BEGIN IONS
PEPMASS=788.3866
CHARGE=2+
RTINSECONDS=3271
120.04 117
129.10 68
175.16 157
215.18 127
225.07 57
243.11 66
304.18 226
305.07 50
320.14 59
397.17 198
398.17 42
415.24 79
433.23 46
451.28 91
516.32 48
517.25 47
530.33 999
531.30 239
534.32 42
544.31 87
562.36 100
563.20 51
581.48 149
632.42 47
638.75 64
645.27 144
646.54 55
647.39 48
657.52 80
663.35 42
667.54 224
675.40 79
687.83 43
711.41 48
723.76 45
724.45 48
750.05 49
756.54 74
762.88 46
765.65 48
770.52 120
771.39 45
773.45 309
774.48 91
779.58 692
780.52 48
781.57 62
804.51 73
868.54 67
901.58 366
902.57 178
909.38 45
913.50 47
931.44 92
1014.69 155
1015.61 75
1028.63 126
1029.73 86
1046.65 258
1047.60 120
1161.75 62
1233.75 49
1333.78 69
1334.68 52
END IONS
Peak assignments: 120.04: imm. F; 175.16: y1+; 215.18: a2+; 225.07: b2-H2O+; 243.11: b2+; 304.18: y2+; 397.17: b4-H2O+; 398.17: b4-H2O+ isotope; 433.23: y3+; 451.28: y7++; 530.33: y4+; 531.30: y4+ isotope; 534.32: a5+; 544.31: b5-H2O+; 562.36: b5+; 581.48: y9++; 645.27: y5+; 657.52: b6-H2O+; 667.54: y11++; 675.40: b6+; 756.54: y6-NH3+; 773.45: y6+; 774.48: y6+ isotope; 779.58: precursor-H2O++; 901.58: y7+; 902.57: y7+ isotope; 913.50: b8-H2O+; 931.44: b8+; 1014.69: y8+; 1015.61: y8+ isotope; 1028.63: b9-H2O+; 1029.73: b9-H2O+ isotope; 1046.65: b9+; 1047.60: b9+ isotope; 1161.75: y9+; 1333.78: y11+; 1334.68: y11+ isotope
Call: ELGDFLKQDPEER (very strong, 99%)
Modifications: none | Monoisotopic mass: 1574.7577 Da | Error: +0.6 ppm | Matched intensity: 80% | Bond coverage: 10 of 12 | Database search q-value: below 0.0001 | Source protein: DnaJ family Sec63 protein (TGME49_260630, S8F1F1) | Residues: 414-426 | Taxon: Toxoplasma gondii

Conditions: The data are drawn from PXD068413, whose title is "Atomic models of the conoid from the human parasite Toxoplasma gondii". The sample was sourced from Toxoplasma gondii. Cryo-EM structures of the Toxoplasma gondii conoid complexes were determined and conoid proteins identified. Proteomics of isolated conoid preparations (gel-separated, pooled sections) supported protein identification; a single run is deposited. Proteolysis: trypsin. Instrument: Orbitrap Eclipse. Fragment m/z values are accurate only to about 0.5.